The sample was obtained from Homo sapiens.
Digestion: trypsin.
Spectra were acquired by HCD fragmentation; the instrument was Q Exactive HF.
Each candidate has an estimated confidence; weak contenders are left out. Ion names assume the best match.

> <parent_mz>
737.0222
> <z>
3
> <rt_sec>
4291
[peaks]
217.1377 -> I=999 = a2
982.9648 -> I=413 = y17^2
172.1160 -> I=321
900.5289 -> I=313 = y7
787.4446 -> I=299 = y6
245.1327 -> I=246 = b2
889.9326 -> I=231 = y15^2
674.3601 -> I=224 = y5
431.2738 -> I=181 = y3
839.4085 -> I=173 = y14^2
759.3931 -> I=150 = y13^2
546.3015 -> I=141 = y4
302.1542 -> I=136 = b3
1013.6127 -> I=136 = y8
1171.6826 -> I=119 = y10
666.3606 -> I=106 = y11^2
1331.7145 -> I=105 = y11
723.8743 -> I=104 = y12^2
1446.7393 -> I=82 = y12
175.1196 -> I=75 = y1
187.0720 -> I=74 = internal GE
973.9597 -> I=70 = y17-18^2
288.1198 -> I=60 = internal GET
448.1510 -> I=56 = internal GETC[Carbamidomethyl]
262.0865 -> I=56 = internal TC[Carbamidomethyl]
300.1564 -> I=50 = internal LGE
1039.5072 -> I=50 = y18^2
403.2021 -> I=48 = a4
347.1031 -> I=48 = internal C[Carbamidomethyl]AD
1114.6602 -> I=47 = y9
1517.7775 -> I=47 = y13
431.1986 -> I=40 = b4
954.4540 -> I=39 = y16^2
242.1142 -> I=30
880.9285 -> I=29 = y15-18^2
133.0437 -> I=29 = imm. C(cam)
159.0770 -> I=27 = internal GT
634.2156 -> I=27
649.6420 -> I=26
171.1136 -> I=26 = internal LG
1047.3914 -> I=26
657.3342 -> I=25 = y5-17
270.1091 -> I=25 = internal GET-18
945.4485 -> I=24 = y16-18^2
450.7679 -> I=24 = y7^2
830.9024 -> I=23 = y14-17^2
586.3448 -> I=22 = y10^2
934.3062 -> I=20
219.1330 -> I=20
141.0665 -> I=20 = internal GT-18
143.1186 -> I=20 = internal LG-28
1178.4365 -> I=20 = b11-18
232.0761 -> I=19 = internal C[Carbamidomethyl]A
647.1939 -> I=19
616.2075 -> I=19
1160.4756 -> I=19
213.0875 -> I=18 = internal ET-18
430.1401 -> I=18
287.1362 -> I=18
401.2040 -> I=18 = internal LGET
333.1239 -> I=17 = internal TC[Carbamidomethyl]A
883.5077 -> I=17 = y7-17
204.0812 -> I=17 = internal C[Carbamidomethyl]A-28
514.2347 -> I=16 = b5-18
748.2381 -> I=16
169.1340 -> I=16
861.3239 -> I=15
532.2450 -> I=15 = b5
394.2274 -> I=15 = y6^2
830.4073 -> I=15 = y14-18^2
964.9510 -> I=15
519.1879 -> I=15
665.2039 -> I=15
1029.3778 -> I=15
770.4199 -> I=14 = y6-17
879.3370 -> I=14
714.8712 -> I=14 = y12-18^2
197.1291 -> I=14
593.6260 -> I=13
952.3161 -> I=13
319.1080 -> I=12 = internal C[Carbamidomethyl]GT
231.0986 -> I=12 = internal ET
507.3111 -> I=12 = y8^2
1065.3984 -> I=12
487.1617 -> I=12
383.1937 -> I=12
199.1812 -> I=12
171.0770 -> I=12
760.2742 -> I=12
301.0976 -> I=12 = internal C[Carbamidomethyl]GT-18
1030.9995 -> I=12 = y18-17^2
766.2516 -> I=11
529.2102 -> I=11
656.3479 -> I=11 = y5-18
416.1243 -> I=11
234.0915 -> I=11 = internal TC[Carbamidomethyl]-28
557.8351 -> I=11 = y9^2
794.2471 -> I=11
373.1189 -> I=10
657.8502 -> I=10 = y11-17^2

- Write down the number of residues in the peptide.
  Residue count: 19.

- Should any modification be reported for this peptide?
  Yes, this peptide has carbamidomethylation on C6 and carbamidomethylation on C9.

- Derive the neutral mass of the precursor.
  2208.045 Da, obtained as 3 × (m/z − 1.00728).

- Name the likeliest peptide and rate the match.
  MLGETC[Carbamidomethyl]ADC[Carbamidomethyl]GTILLQDKQR 99%

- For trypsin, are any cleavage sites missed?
  1, after K17.

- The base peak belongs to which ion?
  Ion a2 is the peak at m/z 217.1377: the first 2 residues (ML), charge 1+, minus CO.

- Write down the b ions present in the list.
  b2, b3, b4 and b5.